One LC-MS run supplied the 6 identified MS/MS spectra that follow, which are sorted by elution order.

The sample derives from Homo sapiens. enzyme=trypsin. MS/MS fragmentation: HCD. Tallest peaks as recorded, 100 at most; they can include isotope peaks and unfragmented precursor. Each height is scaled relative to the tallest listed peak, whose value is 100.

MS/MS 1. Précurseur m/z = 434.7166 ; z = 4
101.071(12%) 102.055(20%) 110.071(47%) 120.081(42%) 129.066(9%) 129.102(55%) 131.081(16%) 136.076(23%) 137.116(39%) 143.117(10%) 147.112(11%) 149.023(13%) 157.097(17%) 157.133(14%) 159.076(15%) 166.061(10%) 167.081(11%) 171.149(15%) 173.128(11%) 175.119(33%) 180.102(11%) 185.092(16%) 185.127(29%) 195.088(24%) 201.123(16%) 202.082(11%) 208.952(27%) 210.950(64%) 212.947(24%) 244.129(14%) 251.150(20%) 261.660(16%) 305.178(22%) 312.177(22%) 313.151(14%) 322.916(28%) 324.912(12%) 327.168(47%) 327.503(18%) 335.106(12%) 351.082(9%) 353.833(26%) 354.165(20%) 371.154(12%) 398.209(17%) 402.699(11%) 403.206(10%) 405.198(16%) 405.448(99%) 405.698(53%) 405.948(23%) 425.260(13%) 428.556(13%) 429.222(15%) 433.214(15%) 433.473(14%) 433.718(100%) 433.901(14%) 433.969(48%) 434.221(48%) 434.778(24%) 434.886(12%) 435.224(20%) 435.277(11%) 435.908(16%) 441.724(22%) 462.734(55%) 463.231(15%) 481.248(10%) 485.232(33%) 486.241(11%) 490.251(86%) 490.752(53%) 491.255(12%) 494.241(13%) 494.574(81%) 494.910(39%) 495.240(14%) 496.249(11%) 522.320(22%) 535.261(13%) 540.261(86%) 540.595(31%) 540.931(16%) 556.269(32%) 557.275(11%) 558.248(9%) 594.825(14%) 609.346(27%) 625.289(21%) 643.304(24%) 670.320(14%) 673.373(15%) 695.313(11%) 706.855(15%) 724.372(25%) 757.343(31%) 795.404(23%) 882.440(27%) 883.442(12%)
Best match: KDPSGASNPSADSPLHR [0.99]
Modifications: none; Calculated mass: 1734.8285 Da; Protein: Hepatocyte nuclear factor 3-alpha (FOXA1, P55317); Protein's organism: Homo sapiens
Annotated peaks: 175.12 -> y1, 312.18 -> y2, 425.26 -> y3, 522.32 -> y4, 261.66 -> y4++, 609.35 -> y5, 305.18 -> y5++, 724.37 -> y6, 795.40 -> y7, 398.21 -> y7++, 882.44 -> y8, 441.72 -> y8++, 490.25 -> y9++, 327.17 -> y9+++, 244.13 -> b2, 485.23 -> b5, 556.27 -> b6, 643.30 -> b7, 757.34 -> b8, 481.25 -> y9-H2O++, 625.29 -> b7-H2O, 313.15 -> b7-H2O++, 371.15 -> PSAD internal, 110.07 -> imm. H, 327.50 -> y9+++ isotope, 490.75 -> y9++ isotope, 491.26 -> y9++ 2nd isotope, 557.28 -> b6 isotope, 883.44 -> y8 isotope

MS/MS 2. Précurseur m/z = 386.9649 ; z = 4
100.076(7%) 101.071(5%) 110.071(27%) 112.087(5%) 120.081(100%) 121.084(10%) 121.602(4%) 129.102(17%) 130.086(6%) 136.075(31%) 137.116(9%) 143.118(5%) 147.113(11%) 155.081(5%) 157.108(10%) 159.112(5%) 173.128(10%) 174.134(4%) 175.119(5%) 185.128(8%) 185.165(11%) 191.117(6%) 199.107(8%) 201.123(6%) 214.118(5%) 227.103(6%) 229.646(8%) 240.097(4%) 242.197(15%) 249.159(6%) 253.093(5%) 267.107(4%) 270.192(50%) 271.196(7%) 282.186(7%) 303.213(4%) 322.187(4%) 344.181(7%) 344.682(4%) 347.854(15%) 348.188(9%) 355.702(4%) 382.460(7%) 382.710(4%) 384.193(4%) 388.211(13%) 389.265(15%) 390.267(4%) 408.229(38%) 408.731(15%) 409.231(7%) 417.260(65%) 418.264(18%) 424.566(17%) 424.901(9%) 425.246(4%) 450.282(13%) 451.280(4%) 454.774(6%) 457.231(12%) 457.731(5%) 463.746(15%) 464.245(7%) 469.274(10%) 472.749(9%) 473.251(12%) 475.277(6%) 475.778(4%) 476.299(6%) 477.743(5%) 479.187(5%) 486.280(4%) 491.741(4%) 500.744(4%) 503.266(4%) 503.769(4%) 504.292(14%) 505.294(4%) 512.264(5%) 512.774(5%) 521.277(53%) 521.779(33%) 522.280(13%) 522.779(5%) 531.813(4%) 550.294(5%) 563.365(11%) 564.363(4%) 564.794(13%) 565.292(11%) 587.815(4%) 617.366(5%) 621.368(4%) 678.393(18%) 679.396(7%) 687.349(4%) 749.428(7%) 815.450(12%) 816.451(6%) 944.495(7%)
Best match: RIFSPEHDIFRK [0.99]
Modifications: none; Calculated mass: 1543.8259 Da; Protein: Long-chain specific acyl-CoA dehydrogenase, mitochondrial (ACADL, P28330); Protein's organism: Homo sapiens
Annotated peaks: 147.11 -> y1, 303.21 -> y2, 450.28 -> y3, 563.37 -> y4, 282.19 -> y4++, 678.39 -> y5, 815.45 -> y6, 408.23 -> y6++, 944.50 -> y7, 472.75 -> y7++, 521.28 -> y8++, 347.85 -> y8+++, 564.79 -> y9++, 270.19 -> b2, 417.26 -> b3, 504.29 -> b4, 491.74 -> b8++, 129.10 -> y1-H2O, 130.09 -> y1-NH3, 463.75 -> y7-H2O++, 486.28 -> b4-H2O, 242.20 -> a2, 389.27 -> a3, 476.30 -> a4, 382.46 -> precursor-H2O++++, 382.71 -> precursor-NH3++++, 199.11 -> PE-CO internal, 227.10 -> PE internal, 253.09 -> HD internal, 267.11 -> EH internal, 479.19 -> PEHD internal, 110.07 -> imm. H, 112.09 -> imm. R-NH3, 120.08 -> imm. F, 121.08 -> imm. F isotope, 271.20 -> b2 isotope, 348.19 -> y8+++ isotope, 390.27 -> a3 isotope, 408.73 -> y6++ isotope, 409.23 -> y6++ 2nd isotope, 418.26 -> b3 isotope, 464.25 -> y7-H2O++ isotope, 505.29 -> b4 isotope, 521.78 -> y8++ isotope, 522.28 -> y8++ 2nd isotope, 522.78 -> y8++ 3rd isotope, 565.29 -> y9++ isotope, 679.40 -> y5 isotope, 816.45 -> y6 isotope

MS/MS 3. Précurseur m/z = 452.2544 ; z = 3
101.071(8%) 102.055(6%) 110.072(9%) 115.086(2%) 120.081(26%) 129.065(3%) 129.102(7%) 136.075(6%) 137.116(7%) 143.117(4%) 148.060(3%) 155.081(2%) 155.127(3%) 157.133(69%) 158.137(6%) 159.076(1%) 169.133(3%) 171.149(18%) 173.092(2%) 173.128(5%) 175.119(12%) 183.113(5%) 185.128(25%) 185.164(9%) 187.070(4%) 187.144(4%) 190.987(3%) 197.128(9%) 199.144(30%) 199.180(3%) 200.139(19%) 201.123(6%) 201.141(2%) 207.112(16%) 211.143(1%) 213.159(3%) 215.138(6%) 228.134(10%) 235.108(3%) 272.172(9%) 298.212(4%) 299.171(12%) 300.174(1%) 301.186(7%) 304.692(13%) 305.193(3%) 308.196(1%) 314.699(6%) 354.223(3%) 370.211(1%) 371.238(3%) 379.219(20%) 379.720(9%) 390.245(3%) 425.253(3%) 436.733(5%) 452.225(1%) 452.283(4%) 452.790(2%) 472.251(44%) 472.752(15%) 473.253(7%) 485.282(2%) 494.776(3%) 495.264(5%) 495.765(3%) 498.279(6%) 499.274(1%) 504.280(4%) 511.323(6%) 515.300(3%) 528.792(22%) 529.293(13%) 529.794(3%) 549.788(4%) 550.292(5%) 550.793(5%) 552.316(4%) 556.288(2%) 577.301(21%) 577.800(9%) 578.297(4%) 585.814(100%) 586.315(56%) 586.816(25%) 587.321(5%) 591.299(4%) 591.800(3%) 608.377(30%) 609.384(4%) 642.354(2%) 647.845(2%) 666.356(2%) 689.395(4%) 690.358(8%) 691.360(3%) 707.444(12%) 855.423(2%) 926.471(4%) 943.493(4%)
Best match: AINIADELPRSR [0.99]
Modifications: none; Calculated mass: 1353.7365 Da; Protein: sn-1-specific diacylglycerol lipase ABHD11 (ABHD11, Q8NFV4); Protein's organism: Homo sapiens
Annotated peaks: 175.12 -> y1, 515.30 -> y4, 314.70 -> y5++, 379.22 -> y6++, 436.73 -> y7++, 943.49 -> y8, 472.25 -> y8++, 528.79 -> y9++, 585.81 -> y10++, 642.35 -> y11++, 185.13 -> b2, 299.17 -> b3, 498.28 -> y4-NH3, 370.21 -> y6-H2O++, 855.42 -> y7-NH3, 926.47 -> y8-NH3, 577.30 -> y10-NH3++, 157.13 -> a2, 159.08 -> AD-CO internal, 187.07 -> AD internal, 200.14 -> IN-CO internal, 211.14 -> LP internal, 228.13 -> IN internal, 102.06 -> imm. E, 158.14 -> a2 isotope, 201.14 -> IN-CO internal isotope, 300.17 -> b3 isotope, 379.72 -> y6++ isotope, 472.75 -> y8++ isotope, 473.25 -> y8++ 2nd isotope, 529.29 -> y9++ isotope, 529.79 -> y9++ 2nd isotope, 577.80 -> y10-NH3++ isotope, 578.30 -> y10-NH3++ 2nd isotope, 586.32 -> y10++ isotope, 586.82 -> y10++ 2nd isotope, 587.32 -> y10++ 3rd isotope

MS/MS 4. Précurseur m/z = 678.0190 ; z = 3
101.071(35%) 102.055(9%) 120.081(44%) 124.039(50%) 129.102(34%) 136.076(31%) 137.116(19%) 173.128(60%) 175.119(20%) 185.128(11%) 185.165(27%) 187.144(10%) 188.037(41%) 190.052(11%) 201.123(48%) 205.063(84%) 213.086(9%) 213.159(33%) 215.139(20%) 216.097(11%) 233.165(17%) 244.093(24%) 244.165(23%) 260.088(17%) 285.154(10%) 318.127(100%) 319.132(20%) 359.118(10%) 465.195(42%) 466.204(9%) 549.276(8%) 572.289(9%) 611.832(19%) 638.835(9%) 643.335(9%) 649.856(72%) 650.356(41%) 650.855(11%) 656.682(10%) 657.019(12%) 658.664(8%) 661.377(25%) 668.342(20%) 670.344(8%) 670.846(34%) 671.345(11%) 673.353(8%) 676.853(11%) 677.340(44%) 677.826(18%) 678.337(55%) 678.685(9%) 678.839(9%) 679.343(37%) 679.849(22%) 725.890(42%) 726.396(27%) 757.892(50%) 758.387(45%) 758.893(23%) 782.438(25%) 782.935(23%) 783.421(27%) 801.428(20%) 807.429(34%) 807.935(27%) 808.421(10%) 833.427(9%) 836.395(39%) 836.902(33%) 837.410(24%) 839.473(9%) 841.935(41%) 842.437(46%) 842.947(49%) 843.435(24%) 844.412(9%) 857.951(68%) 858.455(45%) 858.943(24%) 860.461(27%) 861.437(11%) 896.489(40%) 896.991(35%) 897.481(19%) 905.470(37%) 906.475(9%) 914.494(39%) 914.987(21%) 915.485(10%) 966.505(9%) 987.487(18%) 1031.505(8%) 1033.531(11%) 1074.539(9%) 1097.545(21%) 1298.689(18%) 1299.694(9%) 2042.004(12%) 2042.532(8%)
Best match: GM[Oxidation]ITVTDPDLIEKSNLNR [0.99]
Modifications: oxidation on M2; Calculated mass: 2031.0307 Da; Protein: Ubiquitin-like modifier-activating enzyme 6 (UBA6, A0AVT1); Protein's organism: Homo sapiens
Annotated peaks: 175.12 -> y1, 860.46 -> y7, 649.86 -> y11++, 757.89 -> y13++, 807.43 -> y14++, 857.95 -> y15++, 914.49 -> y16++, 205.06 -> b2, 842.44 -> y7-H2O, 670.34 -> b7-CH4SO, 656.68 -> precursor-CH4SO+++, 102.06 -> imm. E, 650.36 -> y11++ isotope, 650.86 -> y11++ 2nd isotope, 657.02 -> precursor-CH4SO+++ isotope, 758.39 -> y13++ isotope, 758.89 -> y13++ 2nd isotope, 807.94 -> y14++ isotope, 843.44 -> y7-H2O isotope, 858.46 -> y15++ isotope

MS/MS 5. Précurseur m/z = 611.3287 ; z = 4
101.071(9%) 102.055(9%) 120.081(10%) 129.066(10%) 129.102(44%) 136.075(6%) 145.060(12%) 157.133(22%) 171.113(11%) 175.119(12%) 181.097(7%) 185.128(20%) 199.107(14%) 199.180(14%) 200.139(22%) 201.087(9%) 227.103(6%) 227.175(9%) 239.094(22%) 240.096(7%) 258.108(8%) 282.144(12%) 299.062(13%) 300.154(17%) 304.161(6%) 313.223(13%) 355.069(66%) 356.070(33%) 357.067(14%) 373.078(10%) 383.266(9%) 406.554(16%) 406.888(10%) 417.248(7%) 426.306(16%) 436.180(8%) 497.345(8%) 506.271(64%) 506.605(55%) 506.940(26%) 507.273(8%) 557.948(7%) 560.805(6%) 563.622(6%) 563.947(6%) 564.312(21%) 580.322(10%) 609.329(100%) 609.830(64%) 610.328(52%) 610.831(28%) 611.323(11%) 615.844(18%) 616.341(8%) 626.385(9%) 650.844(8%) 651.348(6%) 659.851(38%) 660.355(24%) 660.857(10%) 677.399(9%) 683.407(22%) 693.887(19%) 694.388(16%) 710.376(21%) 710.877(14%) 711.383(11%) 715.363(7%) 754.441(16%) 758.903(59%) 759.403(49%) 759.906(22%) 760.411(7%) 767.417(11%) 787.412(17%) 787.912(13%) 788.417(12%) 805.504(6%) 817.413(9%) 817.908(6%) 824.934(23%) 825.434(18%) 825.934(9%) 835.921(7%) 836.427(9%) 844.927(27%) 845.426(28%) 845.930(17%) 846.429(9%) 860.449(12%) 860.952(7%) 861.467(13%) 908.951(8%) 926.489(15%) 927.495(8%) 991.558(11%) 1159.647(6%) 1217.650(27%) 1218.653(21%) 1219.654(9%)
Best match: AKIIAEGAN[Deamidated]GPTTPEADKIFLER [0.99]
Modifications: deamidation on N9; Calculated mass: 2441.2802 Da
Annotated peaks: 175.12 -> y1, 304.16 -> y2, 417.25 -> y3, 564.31 -> y4, 677.40 -> y5, 991.56 -> y8, 560.81 -> y9++, 1217.65 -> y10, 609.33 -> y10++, 406.55 -> y10+++, 659.85 -> y11++, 710.38 -> y12++, 758.90 -> y13++, 506.27 -> y13+++, 787.41 -> y14++, 844.93 -> y15++, 563.62 -> y15+++, 908.95 -> y17++, 200.14 -> b2, 313.22 -> b3, 426.31 -> b4, 497.35 -> b5, 626.39 -> b6, 683.41 -> b7, 754.44 -> b8, 926.49 -> b10, 650.84 -> y11-H2O++, 835.92 -> y15-H2O++, 611.32 -> precursor++++, 101.07 -> GA-CO internal, 129.07 -> GA internal, 157.13 -> IA-CO internal, 171.11 -> PT-CO internal, 181.10 -> PT-H2O internal, 185.13 -> IA internal, 199.11 -> PT internal, 199.18 -> II-CO internal, 201.09 -> AE internal, 227.10 -> PE internal, 227.18 -> II internal, 240.10 -> AEG-H2O internal, 258.11 -> AEG internal, 282.14 -> PTT-H2O internal, 300.15 -> PTT internal, 102.06 -> imm. E, 120.08 -> imm. F, 406.89 -> y10+++ isotope, 506.61 -> y13+++ isotope, 506.94 -> y13+++ 2nd isotope, 507.27 -> y13+++ 3rd isotope, 609.83 -> y10++ isotope, 610.33 -> y10++ 2nd isotope, 610.83 -> y10++ 3rd isotope, 651.35 -> y11-H2O++ isotope, 660.36 -> y11++ isotope, 660.86 -> y11++ 2nd isotope, 710.88 -> y12++ isotope, 711.38 -> y12++ 2nd isotope, 759.40 -> y13++ isotope, 759.91 -> y13++ 2nd isotope, 760.41 -> y13++ 3rd isotope, 787.91 -> y14++ isotope, 788.42 -> y14++ 2nd isotope, 836.43 -> y15-H2O++ isotope, 845.43 -> y15++ isotope, 845.93 -> y15++ 2nd isotope, 846.43 -> y15++ 3rd isotope, 927.50 -> b10 isotope, 1218.65 -> y10 isotope, 1219.65 -> y10 2nd isotope

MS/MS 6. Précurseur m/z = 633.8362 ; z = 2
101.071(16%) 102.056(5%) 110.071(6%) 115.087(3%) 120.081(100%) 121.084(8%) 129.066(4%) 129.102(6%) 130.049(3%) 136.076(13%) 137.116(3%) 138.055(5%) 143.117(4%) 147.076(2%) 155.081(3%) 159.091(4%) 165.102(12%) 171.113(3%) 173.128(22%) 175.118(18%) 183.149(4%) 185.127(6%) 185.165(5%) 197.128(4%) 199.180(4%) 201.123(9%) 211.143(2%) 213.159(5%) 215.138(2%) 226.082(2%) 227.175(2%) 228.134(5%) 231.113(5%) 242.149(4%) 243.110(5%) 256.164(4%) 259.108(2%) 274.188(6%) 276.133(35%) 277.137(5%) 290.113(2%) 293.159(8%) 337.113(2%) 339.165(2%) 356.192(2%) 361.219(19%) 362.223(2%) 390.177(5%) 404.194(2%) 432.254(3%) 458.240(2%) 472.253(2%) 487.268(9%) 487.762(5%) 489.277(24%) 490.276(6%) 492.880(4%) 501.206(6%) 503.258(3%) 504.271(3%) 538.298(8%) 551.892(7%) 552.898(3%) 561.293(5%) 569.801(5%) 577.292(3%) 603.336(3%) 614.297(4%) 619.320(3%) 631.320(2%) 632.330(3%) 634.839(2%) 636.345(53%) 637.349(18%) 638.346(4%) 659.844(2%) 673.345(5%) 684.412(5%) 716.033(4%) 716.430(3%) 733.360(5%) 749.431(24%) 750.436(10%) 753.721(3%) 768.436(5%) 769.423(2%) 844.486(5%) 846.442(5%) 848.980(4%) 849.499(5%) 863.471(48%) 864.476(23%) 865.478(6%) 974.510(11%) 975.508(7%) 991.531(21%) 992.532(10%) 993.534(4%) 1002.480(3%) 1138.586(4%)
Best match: GAFQNLFQSVR [0.99]
Modifications: none; Calculated mass: 1265.6517 Da; Protein: Androgen receptor (AR, P10275); Protein's organism: Homo sapiens
Annotated peaks: 175.12 -> y1, 274.19 -> y2, 361.22 -> y3, 489.28 -> y4, 636.35 -> y5, 749.43 -> y6, 863.47 -> y7, 991.53 -> y8, 569.80 -> y9++, 129.07 -> b2, 276.13 -> b3, 404.19 -> b4, 631.32 -> b6, 472.25 -> y4-NH3, 619.32 -> y5-NH3, 846.44 -> y7-NH3, 974.51 -> y8-NH3, 487.27 -> y8-H2O++, 561.29 -> y9-NH3++, 501.21 -> b5-NH3, 614.30 -> b6-NH3, 101.07 -> a2, 228.13 -> NL internal, 243.11 -> QN internal, 356.19 -> QNL internal, 390.18 -> FQN internal, 503.26 -> FQNL internal, 120.08 -> imm. F, 121.08 -> imm. F isotope, 277.14 -> b3 isotope, 362.22 -> y3 isotope, 490.28 -> y4 isotope, 637.35 -> y5 isotope, 638.35 -> y5 2nd isotope, 750.44 -> y6 isotope, 864.48 -> y7 isotope, 865.48 -> y7 2nd isotope, 975.51 -> y8-NH3 isotope, 992.53 -> y8 isotope, 993.53 -> y8 2nd isotope